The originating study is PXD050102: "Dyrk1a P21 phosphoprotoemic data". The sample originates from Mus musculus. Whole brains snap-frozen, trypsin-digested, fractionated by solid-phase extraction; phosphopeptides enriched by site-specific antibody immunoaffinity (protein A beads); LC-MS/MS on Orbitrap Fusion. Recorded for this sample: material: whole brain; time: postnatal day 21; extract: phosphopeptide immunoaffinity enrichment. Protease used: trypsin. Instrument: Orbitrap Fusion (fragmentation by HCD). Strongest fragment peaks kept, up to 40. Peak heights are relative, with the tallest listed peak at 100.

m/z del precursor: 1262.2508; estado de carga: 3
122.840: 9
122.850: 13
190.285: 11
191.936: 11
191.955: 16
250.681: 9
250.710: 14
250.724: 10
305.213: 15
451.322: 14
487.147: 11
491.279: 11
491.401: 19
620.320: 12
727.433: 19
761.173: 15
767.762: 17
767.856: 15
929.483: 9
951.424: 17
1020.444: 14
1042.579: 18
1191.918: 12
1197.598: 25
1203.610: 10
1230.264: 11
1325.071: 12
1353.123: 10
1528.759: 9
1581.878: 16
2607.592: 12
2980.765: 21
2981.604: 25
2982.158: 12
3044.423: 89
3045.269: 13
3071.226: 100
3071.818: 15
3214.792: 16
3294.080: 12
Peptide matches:
  [+304.2071]-ADESEDS[+79.9663]PDS[+79.9663]C[+57.0215]K[+304.2071]NGQLQILSDFEK[+304.2071], probable, 90%
Modifications: a TMTpro tag on the N-terminus, phosphorylation on S7, phosphorylation on S10, carbamidomethylation on C11, a TMTpro tag on K12 and a TMTpro tag on K24
Elemental formula: C135[13C]21H251N33[15N]6O62P2S
Precursor error: -2.7 ppm
Explained intensity: 20%
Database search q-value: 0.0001
Source protein: Adhesion G protein-coupled receptor B2 (Adgrb2, Q8CGM1)
Species: Mus musculus
Neutral mass: 3783.731 Da
Identified fragments:
tag ion	305.213
y1	451.322
b2	491.279
b3	620.320
y3	727.433
y5	929.483
b6	951.424
b7-H3PO4	1020.444
y6	1042.579
y11	1581.878